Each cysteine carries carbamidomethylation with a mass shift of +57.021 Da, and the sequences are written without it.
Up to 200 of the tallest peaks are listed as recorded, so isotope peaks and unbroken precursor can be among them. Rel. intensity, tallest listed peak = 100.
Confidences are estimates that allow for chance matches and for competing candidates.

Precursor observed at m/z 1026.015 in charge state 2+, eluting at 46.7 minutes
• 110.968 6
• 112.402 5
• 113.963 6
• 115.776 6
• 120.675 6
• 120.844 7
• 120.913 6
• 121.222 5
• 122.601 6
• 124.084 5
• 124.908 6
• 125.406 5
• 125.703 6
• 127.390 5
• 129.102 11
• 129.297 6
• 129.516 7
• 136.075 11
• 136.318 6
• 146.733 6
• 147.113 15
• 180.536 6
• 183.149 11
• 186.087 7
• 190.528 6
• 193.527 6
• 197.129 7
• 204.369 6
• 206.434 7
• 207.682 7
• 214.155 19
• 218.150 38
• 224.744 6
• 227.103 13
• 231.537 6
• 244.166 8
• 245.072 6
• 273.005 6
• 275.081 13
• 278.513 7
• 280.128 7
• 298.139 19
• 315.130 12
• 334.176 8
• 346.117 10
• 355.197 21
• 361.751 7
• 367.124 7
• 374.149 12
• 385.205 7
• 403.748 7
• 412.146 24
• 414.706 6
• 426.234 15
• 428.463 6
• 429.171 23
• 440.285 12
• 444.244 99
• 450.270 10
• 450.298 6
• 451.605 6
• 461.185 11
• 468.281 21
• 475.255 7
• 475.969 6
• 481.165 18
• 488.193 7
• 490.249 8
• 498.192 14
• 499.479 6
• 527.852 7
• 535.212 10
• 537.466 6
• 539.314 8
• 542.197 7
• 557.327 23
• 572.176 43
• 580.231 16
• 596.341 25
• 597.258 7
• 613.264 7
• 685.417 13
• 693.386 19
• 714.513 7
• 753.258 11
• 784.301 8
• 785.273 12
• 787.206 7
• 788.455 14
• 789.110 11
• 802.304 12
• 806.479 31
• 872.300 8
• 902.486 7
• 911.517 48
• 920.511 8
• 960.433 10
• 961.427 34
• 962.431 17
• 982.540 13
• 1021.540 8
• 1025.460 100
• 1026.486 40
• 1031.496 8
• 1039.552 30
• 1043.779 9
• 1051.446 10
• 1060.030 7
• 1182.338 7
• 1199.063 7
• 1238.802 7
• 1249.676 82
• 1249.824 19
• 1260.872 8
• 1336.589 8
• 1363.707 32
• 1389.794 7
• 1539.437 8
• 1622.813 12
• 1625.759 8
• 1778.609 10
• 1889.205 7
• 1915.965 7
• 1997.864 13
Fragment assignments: [(147.113, "y1 +K"), (218.150, "y2 +A"), (444.244, "y4 +PE"), (557.327, "y5 +L"), (685.417, "y6 +K"), (911.517, "y8 +PE"), (982.540, "y9 +A"), (315.130, "b3 +QDA"), (429.171, "b4 +N"), (802.304, "b7 +CVN"), (129.102, "y1-H2O"), (426.234, "y4-H2O"), (539.314, "y5-H2O"), (412.146, "b4-NH3"), (572.176, "b5-NH3"), (784.301, "b7-H2O"), (785.273, "b7-NH3"), (1051.446, "b10-H2O"), (280.128, "int. APE-H2O"), (298.139, "int. APE"), (346.117, "int. ANC"), (355.197, "int. PEK"), (374.149, "int. NCV"), (468.281, "int. PEKL"), (488.193, "int. NCVN")]
Best candidate: QDANCVNPLGAPEKLPEAK - very strong, 99%
Calculated mass: 2050.0153 Da
Species: Homo sapiens
Measured neutral mass: 2050.015 Da

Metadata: Source species: Homo sapiens. Experimental condition: clinical group: histologically normal; time: adult; material: CD8+ T cells; extract: basic reversed-phase peptide fractionation; method: basic reversed-phase fractionation, LTQ Orbitrap Elite; fraction: 03. Digest: trypsin. Method used for fragmentation: HCD.